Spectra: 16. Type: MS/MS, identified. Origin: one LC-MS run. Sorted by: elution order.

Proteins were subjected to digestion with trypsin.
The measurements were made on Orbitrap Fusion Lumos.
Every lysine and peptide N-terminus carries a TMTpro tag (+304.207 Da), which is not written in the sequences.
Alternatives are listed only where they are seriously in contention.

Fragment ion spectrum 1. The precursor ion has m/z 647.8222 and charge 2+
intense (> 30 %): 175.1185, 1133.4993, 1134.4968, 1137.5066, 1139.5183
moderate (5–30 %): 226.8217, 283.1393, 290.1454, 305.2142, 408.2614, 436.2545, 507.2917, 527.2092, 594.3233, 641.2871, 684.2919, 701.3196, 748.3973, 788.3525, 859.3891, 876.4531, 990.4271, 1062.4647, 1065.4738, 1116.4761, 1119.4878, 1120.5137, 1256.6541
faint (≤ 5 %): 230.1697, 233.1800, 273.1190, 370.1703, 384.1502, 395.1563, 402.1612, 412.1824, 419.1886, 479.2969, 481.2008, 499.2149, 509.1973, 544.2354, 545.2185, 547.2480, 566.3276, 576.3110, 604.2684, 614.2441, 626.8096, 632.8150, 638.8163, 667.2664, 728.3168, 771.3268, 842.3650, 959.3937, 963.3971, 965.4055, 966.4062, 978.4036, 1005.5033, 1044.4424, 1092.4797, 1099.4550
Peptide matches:
1) MASPGQEDR (0.99)
Fragment assignments: y1 +R 175.1185 | y2 +D 290.1454 | y3 +E 419.1886 | y4 +Q 547.2480 | y5 +G 604.2684 | y6 +P 701.3196 | y7 +S 788.3525 | y8 +A 859.3891 | b1 +M 436.2545 | b2 +A 507.2917 | b3 +S 594.3233 | b5 +PG 748.3973 | b6 +Q 876.4531 | b7 +E 1005.5033 | y2-NH3 273.1190 | y3-NH3 402.1612 | y6-NH3 684.2919 | y7-NH3 771.3268 | y8-NH3 842.3650 | b3-H2O 576.3110 | a1 408.2614 | a2 479.2969 | a3 566.3276 | precursor-H2O 2+ 638.8163 | int. PGQ 283.1393 | int. SPGQ 370.1703 | int. PGQE 412.1824 | int. PGQED 527.2092 | cleaved tag 305.2142

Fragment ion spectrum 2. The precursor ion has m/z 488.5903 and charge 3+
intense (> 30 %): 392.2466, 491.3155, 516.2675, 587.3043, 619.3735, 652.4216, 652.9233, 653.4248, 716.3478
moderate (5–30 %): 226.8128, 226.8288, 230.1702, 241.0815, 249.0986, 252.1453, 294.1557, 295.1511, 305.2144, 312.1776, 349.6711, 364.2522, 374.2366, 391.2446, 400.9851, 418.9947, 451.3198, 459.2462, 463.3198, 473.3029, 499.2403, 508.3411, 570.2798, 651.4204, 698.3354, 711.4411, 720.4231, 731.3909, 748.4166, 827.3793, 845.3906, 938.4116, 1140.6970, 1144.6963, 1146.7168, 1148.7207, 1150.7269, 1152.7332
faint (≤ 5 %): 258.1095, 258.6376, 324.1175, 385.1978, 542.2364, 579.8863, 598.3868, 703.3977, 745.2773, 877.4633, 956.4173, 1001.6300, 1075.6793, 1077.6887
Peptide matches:
1) SVQEEAGFHR (0.99)
Fragment assignments: y2 +HR 312.1776 | y3 +F 459.2462 | y4 +G 516.2675 | y4 2+ 258.6376 | y5 +A 587.3043 | y5 2+ 294.1557 | y6 +E 716.3478 | y7 +E 845.3906 | b1 +S 392.2466 | b2 +V 491.3155 | b3 +Q 619.3735 | b4 +E 748.4166 | b5 +E 877.4633 | y2-NH3 295.1511 | y4-NH3 499.2403 | y5-NH3 570.2798 | y6-H2O 698.3354 | y6-H2O 2+ 349.6711 | y7-H2O 827.3793 | y8-NH3 956.4173 | b2-H2O 473.3029 | b4-NH3 731.3909 | a1 364.2522 | a2 463.3198 | a4 720.4231 | int. QE 258.1095 | cleaved tag 305.2144

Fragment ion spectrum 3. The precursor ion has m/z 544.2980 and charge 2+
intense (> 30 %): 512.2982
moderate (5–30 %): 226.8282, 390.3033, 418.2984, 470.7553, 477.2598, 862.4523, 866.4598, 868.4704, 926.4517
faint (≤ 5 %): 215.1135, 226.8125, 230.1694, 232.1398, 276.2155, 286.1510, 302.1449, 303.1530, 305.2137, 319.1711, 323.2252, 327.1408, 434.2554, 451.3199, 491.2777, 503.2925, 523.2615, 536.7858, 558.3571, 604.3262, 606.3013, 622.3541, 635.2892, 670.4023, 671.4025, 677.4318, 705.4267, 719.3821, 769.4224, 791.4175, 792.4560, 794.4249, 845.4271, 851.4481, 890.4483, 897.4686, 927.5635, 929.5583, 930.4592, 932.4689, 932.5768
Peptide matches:
1) LM[Oxidation]GFSGR (0.90)
Fragment assignments: y2 +GR 232.1398 | y3 +S 319.1711 | y5 +GF 523.2615 | b1 +L 418.2984 | b3 +M[Oxidation]G 622.3541 | b4 +F 769.4224 | y2-NH3 215.1135 | y3-NH3 302.1449 | y6-CH4SO 606.3013 | y6-NH3 2+ 327.1408 | b3-CH4SO 558.3571 | b4-CH4SO 705.4267 | b5-CH4SO 792.4560 | a1 390.3033 | precursor-CH4SO 2+ 512.2982 | cleaved tag 305.2137

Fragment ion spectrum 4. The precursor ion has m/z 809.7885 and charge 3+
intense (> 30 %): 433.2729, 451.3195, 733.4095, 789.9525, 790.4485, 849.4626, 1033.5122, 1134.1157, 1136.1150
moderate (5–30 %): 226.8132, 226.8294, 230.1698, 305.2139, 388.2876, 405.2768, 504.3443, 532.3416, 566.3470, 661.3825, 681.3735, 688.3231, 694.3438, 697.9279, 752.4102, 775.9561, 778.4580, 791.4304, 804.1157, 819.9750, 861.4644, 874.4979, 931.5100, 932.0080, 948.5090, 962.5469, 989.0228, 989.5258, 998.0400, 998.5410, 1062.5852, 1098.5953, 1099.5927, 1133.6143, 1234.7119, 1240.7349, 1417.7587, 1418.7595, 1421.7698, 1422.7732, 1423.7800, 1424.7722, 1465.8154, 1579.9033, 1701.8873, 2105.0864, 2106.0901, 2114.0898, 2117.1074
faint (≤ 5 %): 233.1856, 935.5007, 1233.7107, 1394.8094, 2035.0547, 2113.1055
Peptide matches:
1) QVEEAGDKLPADDK (0.99)
Fragment assignments: y1 +K 451.3195 | y2 +D 566.3470 | y3 +D 681.3735 | y4 +A 752.4102 | y5 +P 849.4626 | y6 +L 962.5469 | y7 2+ +K 697.9279 | y12 2+ 948.5090 | y13 2+ +V 998.0400 | b1 +Q 433.2729 | b2 +V 532.3416 | b3 +E 661.3825 | b5 +EA 861.4644 | b7 +GD 1033.5122 | b8 +K 1465.8154 | b8 2+ 733.4095 | b9 2+ +L 789.9525 | b12 2+ +PAD 931.5100 | b13 2+ +D 989.0228 | y13-NH3 2+ 989.5258 | a1 405.2768 | a2 504.3443 | precursor-NH3 3+ 804.1157 | cleaved tag 305.2139 | b9 2+ isotope 790.4485 | b12 2+ isotope 932.0080 | y13 2+ isotope 998.5410

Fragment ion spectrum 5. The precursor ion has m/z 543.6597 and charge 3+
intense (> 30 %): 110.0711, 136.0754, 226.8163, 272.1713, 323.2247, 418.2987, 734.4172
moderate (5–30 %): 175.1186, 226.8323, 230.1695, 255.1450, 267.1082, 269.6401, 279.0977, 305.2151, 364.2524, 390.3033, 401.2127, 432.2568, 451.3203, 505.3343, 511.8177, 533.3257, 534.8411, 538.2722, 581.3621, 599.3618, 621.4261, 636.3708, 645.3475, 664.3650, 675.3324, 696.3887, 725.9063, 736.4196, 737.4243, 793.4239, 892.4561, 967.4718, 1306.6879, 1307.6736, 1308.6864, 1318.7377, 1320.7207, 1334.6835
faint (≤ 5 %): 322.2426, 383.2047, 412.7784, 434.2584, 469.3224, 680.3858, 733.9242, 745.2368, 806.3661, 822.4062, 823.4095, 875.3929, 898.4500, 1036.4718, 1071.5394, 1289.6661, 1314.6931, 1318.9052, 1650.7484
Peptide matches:
1) KSIMELSGR (0.90)
Fragment assignments: y1 +R 175.1186 | y4 +LSG 432.2568 | y8 892.4561 | b2 2+ +KS 412.7784 | b3 2+ +I 469.3224 | b4 2+ +M 534.8411 | b5 2+ +E 599.3618 | cleaved tag 305.2151

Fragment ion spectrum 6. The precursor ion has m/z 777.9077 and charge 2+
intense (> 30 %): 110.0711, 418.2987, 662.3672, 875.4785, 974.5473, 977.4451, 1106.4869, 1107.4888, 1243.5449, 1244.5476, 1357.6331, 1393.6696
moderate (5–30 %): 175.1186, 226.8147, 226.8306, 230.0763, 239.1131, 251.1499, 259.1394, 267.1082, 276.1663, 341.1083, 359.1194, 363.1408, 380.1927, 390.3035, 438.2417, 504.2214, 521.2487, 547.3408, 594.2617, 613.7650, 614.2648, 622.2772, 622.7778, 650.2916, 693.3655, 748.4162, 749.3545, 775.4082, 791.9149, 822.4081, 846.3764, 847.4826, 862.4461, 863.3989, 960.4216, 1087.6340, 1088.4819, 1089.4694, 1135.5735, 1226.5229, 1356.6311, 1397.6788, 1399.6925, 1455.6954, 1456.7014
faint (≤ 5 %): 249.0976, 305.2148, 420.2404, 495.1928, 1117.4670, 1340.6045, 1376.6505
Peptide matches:
1) DAIEEYGNAIR (0.90)
Fragment assignments: y1 +R 175.1186 | y6 693.3655 | y7 +E 822.4081 | y10 +AIE 1135.5735 | b1 +D 420.2404 | b5 862.4461 | cleaved tag 305.2148
Another precursor seems to contribute: IEDNVVIHENNVENMTR, 3+, precursor 777.39. Ions: y2 276.1663 | y4 521.2487 | b2 547.3408 | y5 650.2916 | b3 662.3672 | y6 749.3545 | y7 863.3989 | b5 875.4785 | b6 974.5473 | y8 977.4451 | b7 1087.6340 | y9 1106.4869 | y10 1243.5449 | y11 1356.6311 | y12 1455.6954

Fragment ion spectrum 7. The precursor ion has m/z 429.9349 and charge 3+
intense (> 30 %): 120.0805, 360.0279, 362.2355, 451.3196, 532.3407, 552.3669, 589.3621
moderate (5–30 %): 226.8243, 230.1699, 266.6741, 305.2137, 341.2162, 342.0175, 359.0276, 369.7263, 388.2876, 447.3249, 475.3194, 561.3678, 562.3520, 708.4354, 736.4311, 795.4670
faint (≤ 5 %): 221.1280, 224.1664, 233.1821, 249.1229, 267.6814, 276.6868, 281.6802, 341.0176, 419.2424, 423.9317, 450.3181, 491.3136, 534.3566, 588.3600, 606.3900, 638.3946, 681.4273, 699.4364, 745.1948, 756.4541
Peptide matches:
1) GIGGFTK (0.99)
Fragment assignments: y1 +K 451.3196 | y2 +T 552.3669 | y2 2+ 276.6868 | y3 +F 699.4364 | y4 +G 756.4541 | b1 +G 362.2355 | b2 +I 475.3194 | b3 +G 532.3407 | b4 +G 589.3621 | b5 +F 736.4311 | y2-H2O 534.3566 | y2-H2O 2+ 267.6814 | y3-H2O 681.4273 | y3-H2O 2+ 341.2162 | y4-H2O 2+ 369.7263 | y5-H2O 795.4670 | a2 447.3249 | a4 561.3678 | a5 708.4354 | precursor-H2O 3+ 423.9317 | int. FT-CO 221.1280 | int. FT 249.1229 | Imm-F 120.0805 | cleaved tag 305.2137

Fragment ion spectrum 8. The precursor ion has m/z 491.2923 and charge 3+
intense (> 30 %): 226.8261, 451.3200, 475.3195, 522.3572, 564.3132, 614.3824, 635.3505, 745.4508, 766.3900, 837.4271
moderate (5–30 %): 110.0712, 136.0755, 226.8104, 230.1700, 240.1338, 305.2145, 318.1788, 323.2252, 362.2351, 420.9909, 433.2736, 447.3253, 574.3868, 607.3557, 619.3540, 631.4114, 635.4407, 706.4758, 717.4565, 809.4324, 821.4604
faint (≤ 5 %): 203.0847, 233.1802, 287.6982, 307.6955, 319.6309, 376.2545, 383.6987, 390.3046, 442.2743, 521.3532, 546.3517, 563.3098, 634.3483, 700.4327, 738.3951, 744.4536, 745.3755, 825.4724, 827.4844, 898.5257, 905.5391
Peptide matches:
1) QMAMALAK (0.99)
Fragment assignments: y1 +K 451.3200 | y2 +A 522.3572 | y3 +L 635.4407 | y4 +A 706.4758 | b1 +Q 433.2736 | b2 +M 564.3132 | b3 +A 635.3505 | b4 +M 766.3900 | b5 +A 837.4271 | a3 607.3557 | a4 738.3951 | a5 809.4324 | int. MA 203.0847 | cleaved tag 305.2145

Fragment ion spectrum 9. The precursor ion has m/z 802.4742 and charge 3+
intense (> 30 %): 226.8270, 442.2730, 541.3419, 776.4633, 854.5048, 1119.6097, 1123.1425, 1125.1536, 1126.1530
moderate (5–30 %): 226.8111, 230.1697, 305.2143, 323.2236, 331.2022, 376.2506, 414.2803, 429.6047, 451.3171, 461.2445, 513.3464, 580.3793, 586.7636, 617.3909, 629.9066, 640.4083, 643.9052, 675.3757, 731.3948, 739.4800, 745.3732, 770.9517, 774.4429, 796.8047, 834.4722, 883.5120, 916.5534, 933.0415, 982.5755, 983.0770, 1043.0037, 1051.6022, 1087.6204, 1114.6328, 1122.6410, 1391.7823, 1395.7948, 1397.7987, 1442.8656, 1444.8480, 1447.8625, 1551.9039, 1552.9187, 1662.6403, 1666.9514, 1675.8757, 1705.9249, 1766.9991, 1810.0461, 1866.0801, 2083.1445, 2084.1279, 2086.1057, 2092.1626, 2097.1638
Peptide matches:
1) HVVVDKPFTVTLSQAR (0.99)
Fragment assignments: y4 461.2445 | y6 +TL 675.3757 | y7 +V 774.4429 | y10 +PFT 1119.6097 | y11 +K 1551.9039 | y11 2+ 776.4633 | y12 +D 1666.9514 | y13 2+ +V 883.5120 | y14 2+ +V 933.0415 | y15 2+ +V 982.5755 | b1 +H 442.2730 | b2 +V 541.3419 | b3 +V 640.4083 | b4 +V 739.4800 | b5 +D 854.5048 | b6 2+ +K 643.9052 | b11 2+ 916.5534 | a1 414.2803 | a2 513.3464 | precursor-NH3 3+ 796.8047 | cleaved tag 305.2143 | y11 isotope 1552.9187

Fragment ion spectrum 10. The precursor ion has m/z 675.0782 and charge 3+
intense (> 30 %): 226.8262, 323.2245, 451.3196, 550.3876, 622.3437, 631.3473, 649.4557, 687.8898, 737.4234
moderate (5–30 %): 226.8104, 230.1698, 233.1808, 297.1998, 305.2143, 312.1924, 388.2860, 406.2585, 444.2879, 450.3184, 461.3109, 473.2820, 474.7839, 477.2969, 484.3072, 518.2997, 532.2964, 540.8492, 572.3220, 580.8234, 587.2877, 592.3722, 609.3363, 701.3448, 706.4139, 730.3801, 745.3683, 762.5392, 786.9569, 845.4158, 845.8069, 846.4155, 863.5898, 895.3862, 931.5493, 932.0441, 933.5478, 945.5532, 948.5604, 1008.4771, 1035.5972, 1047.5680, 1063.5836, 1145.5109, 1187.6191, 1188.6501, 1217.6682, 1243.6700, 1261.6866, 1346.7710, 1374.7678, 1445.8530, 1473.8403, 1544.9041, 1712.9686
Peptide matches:
1) RPLSSMSPTIVVK (0.99)
Fragment assignments: y1 +K 451.3196 | y2 +V 550.3876 | y3 +V 649.4557 | y4 +I 762.5392 | y5 +T 863.5898 | b1 +R 461.3109 | b7 1063.5836 | b7 2+ 532.2964 | b8 2+ +P 580.8234 | b9 +T 1261.6866 | b9 2+ 631.3473 | b10 +I 1374.7678 | b10 2+ 687.8898 | b11 +V 1473.8403 | b11 2+ 737.4234 | b12 2+ +V 786.9569 | y12-H2O 1544.9041 | b9-H2O 1243.6700 | b9-H2O 2+ 622.3437 | a7 1035.5972 | a10 1346.7710 | a11 1445.8530 | int. PTI 312.1924 | cleaved tag 305.2143

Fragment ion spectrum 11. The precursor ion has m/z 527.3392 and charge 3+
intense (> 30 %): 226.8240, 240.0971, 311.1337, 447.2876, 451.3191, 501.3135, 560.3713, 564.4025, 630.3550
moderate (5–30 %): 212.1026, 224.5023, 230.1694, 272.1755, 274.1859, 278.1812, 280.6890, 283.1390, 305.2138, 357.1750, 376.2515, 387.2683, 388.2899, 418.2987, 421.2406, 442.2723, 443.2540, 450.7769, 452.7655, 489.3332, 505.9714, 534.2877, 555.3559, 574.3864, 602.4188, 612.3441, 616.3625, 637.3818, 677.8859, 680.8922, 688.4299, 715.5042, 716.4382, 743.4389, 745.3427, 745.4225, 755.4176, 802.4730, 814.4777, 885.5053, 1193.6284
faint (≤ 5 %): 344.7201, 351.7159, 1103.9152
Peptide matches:
1) AALQNTILK (0.99)
Fragment assignments: y1 +K 451.3191 | y2 +L 564.4025 | b1 +A 376.2515 | b2 +A 447.2876 | b3 +L 560.3713 | b4 +Q 688.4299 | b5 +N 802.4730 | b6-H2O 885.5053 | cleaved tag 305.2138

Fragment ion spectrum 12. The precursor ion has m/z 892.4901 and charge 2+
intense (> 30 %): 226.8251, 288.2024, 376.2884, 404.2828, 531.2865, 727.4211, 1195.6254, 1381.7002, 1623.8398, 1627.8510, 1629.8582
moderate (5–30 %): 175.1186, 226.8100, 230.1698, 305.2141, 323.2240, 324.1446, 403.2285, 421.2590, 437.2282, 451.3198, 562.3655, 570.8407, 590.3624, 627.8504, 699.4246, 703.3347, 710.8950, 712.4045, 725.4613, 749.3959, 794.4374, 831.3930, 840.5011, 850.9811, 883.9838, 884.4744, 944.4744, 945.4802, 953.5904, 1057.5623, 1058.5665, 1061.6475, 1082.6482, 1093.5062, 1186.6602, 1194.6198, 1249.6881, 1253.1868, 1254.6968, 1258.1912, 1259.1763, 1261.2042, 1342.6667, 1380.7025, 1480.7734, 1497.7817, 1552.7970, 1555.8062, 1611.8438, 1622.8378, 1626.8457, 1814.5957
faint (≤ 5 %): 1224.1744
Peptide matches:
1) VWHILQGDQDLR (0.99)
Fragment assignments: y1 +R 175.1186 | y2 +L 288.2024 | y3 +D 403.2285 | y4 +Q 531.2865 | y6 +GD 703.3347 | y7 +Q 831.3930 | y8 +L 944.4744 | y9 +I 1057.5623 | y10 +H 1194.6198 | y11 +W 1380.7025 | b1 +V 404.2828 | b2 +W 590.3624 | b3 +H 727.4211 | b4 +I 840.5011 | b5 +L 953.5904 | a1 376.2884 | a2 562.3655 | a3 699.4246 | precursor-NH3 2+ 883.9838 | int. WH 324.1446 | int. WHI 437.2282 | cleaved tag 305.2141 | y8 isotope 945.4802 | y9 isotope 1058.5665

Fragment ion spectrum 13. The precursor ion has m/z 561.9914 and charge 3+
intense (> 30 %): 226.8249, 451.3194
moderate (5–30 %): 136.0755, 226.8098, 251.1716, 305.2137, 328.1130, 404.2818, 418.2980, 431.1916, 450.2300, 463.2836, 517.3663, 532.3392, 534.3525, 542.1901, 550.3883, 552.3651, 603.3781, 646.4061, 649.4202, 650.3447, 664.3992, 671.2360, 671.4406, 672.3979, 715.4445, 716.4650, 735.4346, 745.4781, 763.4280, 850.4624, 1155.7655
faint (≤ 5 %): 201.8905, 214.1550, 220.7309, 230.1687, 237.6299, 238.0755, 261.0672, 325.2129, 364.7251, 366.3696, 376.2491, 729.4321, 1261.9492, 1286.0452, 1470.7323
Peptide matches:
1) VPYAVSISLSTSR (0.99)
Fragment assignments: y4 450.2300 | y6 +SL 650.3447 | y7 +I 763.4280 | y8 +S 850.4624 | b1 +V 404.2818 | b3 +PY 664.3992 | b4 +A 735.4346 | Imm-Y 136.0755 | cleaved tag 305.2137

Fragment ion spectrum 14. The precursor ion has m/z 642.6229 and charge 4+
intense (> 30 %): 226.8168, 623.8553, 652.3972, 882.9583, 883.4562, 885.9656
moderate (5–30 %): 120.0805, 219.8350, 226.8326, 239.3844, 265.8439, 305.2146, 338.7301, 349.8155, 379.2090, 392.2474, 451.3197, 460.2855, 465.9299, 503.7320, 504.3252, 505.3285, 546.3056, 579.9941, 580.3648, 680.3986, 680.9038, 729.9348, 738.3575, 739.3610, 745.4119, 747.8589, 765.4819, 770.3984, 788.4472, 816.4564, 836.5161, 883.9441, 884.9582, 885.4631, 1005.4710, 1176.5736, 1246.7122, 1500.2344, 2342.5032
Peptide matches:
1) SLFLATGDVLPLNEKGER (0.90)
Fragment assignments: y8 1246.7122 | y8 2+ 623.8553 | y9 2+ +L 680.3986 | y10 2+ +V 729.9348 | b1 +S 392.2474 | b2 +L 505.3285 | b3 +F 652.3972 | b4 +L 765.4819 | b5 +A 836.5161 | Imm-F 120.0805 | cleaved tag 305.2146 | y9 2+ isotope 680.9038

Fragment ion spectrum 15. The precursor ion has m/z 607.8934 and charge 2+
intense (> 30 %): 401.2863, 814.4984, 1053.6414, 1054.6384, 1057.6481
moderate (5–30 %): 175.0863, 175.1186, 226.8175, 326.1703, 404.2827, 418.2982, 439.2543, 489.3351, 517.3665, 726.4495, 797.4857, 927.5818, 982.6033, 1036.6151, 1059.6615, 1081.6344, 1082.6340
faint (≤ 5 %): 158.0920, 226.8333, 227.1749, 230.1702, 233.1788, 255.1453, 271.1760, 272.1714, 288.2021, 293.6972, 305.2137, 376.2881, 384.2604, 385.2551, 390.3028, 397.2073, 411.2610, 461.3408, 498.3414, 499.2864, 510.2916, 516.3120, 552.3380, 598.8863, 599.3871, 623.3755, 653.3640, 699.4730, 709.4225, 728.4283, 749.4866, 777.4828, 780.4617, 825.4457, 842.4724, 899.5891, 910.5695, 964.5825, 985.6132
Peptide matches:
1) LAPLDLIR (0.99)
Fragment assignments: y1 +R 175.1186 | y2 +I 288.2021 | y3 +L 401.2863 | y4 +D 516.3120 | y6 +PL 726.4495 | y7 +A 797.4857 | b1 +L 418.2982 | b2 +A 489.3351 | b4 +PL 699.4730 | b5 +D 814.4984 | b6 +L 927.5818 | y1-NH3 158.0920 | y2-NH3 271.1760 | y3-NH3 384.2604 | y4-NH3 499.2864 | y6-NH3 709.4225 | y7-NH3 780.4617 | a1 390.3028 | a2 461.3408 | a6 899.5891 | precursor-H2O 2+ 598.8863 | int. PLD 326.1703 | int. APLD 397.2073 | int. PLDL 439.2543 | int. PLDLI 552.3380 | cleaved tag 305.2137

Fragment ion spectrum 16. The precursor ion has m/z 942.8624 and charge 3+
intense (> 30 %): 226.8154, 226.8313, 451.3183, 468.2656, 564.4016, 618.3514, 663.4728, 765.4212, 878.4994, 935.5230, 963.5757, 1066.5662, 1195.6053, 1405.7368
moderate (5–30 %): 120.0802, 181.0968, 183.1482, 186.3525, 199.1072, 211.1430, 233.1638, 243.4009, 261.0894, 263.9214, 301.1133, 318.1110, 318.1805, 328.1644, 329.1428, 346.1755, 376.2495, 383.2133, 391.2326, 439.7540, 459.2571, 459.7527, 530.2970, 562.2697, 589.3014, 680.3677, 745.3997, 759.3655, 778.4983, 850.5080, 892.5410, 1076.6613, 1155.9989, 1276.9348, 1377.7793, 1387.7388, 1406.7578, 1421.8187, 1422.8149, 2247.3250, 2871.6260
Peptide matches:
1) ANQFLGMEPLPTFIANDVIK (0.99)
Fragment assignments: y1 +K 451.3183 | y2 +I 564.4016 | y3 +V 663.4728 | y4 +D 778.4983 | y5 +N 892.5410 | y6 +A 963.5757 | y7 +I 1076.6613 | y10 +PTF 1421.8187 | b1 +A 376.2495 | b3 +NQ 618.3514 | b4 +F 765.4212 | b5 +L 878.4994 | b6 +G 935.5230 | b7 +M 1066.5662 | b8 +E 1195.6053 | b10 +PL 1405.7368 | b10-H2O 1387.7388 | a5 850.5080 | int. PT-H2O 181.0968 | int. PL-CO 183.1482 | int. PT 199.1072 | int. PL 211.1430 | int. ME 261.0894 | int. AND 301.1133 | int. GME 318.1110 | int. FLG 318.1805 | int. PTF-H2O 328.1644 | int. NDV 329.1428 | int. PTF 346.1755 | int. LPTF 459.2571 | int. PTFIA 530.2970 | Imm-F 120.0802 | y10 isotope 1422.8149